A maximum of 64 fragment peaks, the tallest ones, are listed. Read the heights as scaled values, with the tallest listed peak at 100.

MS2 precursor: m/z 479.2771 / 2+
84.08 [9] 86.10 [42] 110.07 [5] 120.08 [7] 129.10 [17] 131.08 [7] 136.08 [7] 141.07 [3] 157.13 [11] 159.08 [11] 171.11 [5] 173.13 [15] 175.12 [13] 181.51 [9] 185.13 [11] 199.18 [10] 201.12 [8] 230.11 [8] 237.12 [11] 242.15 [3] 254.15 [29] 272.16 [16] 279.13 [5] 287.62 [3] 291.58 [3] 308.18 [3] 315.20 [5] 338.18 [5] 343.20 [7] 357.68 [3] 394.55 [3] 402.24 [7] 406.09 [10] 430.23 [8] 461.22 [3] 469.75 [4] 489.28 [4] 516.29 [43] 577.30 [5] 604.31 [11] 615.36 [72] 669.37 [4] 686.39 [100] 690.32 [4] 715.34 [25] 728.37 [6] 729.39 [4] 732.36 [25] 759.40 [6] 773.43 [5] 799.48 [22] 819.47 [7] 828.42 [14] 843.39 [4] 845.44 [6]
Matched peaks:
| m/z | ion |
|---|---|
| 86.10 | Imm-L/I |
| 131.08 | a2 |
| 141.07 | b2-H2O |
| 157.13 | internal-LA-CO |
| 159.08 | b2 |
| 171.11 | internal-AV |
| 173.13 | internal-SL-CO |
| 175.12 | y1 |
| 185.13 | internal-LA |
| 201.12 | internal-SL |
| 254.15 | b3-H2O |
| 272.16 | b3 |
| 308.18 | y5 2+ |
| 315.20 | a4 |
| 343.20 | b4 |
| 402.24 | y3 |
| 516.29 | y4 |
| 615.36 | y5 |
| 669.37 | y6-NH3 |
| 686.39 | y6 |
| 799.48 | y7 |
Proposed peptide: ASLAVNNIR [secure]
Modifications: none; Calculated monoisotopic mass: 956.5403 Da; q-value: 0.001; Measured neutral mass: 956.540 Da; Specificity: one end was not made by the enzyme; Order not shown by the fragments: A1-S2, N7-I8

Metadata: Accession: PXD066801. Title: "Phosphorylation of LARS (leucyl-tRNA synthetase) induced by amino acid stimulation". The sample is from Homo sapiens. Sample details: strain: HEK293T; material: cells; genotype: overexpression of FLAG-tagged LARS; extract: anti-FLAG affinity purification, in-gel digest of LARS band. The digestion used trypsin. Run on Orbitrap Eclipse.